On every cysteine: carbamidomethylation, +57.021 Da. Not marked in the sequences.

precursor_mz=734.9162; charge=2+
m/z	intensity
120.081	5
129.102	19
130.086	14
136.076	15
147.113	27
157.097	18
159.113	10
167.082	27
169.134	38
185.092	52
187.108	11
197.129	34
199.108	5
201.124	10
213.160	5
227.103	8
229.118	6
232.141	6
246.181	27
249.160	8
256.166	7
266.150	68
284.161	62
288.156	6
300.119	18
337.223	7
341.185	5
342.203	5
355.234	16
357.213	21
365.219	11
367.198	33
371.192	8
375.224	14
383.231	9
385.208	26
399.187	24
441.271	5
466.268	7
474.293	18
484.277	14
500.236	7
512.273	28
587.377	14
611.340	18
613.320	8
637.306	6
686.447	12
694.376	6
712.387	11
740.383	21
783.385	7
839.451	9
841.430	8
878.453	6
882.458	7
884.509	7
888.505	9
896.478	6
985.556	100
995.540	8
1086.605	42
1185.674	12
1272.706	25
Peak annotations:
- 147.113: y1
- 246.181: y2
- 375.224: y3
- 474.293: y4
- 587.377: y5
- 686.447: y6
- 888.505: y8
- 985.556: y9
- 1086.605: y10
- 1185.674: y11
- 1272.706: y12
- 197.129: b2
- 284.161: b3
- 383.231: b4
- 484.277: b5
- 783.385: b8
- 882.458: b9
- 995.540: b10
- 129.102: y1-H2O
- 130.086: y1-NH3
- 357.213: y3-H2O
- 266.150: b3-H2O
- 365.219: b4-H2O
- 466.268: b5-H2O
- 169.134: a2
- 256.166: a3
- 355.234: a4
- 157.097: PS-CO internal
- 159.113: SV-CO internal
- 167.082: PS-H2O internal
- 185.092: PS internal
- 187.108: SV internal
- 199.108: TP internal
- 201.124: VT internal
- 213.160: VL internal
- 229.118: VE internal
- 288.156: SVT internal
- 300.119: PSD internal
- 342.203: LVE internal
- 385.208: PSVT internal
- 399.187: PSDV internal
- 441.271: VLVE internal
- 512.273: PSDVL internal
- 611.340: PSDVLV internal
Rank 1: VPSVTPSDVLVEVK
Conf.: 99%
Mods: none | Chemical formula: C66H113N15O22 | Explained intensity: 83% | Cleavages seen: 11 of 13 | Measured neutral mass: 1467.818 Da | Residues whose order the peaks leave open: V1-P2, S7-D8

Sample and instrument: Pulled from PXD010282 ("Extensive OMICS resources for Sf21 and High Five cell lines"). Organisms in this study: Spodoptera frugiperda and Trichoplusia ni. Sample details: strain: Sf21; material: cells; extract: tryptic peptides, high pH reversed-phase prefractionated; method: MaxQuant Andromeda peak list, HCD FTMS. Digested with trypsin. The peak lists were processed by MaxQuant, which moves fragments of known charge to their 1+ m/z.